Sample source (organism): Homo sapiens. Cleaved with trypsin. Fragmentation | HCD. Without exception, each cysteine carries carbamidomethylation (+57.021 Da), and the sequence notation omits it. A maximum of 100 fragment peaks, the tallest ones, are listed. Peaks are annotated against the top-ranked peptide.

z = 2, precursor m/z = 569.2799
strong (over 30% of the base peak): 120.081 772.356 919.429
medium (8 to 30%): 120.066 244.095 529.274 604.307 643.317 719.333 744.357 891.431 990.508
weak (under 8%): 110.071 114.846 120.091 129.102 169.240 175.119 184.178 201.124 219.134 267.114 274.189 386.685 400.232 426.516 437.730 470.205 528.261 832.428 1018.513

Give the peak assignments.
y1	120.066
imm. F	120.081
y2-18	201.124
y2	219.134
int(EN)	244.095
b7^2	386.685
b4	400.232
b5	529.274
b6	643.317
b7	772.356
a8	891.431
b8	919.429

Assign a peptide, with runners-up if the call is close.
RTAAENEFVT
Confidence: 0.99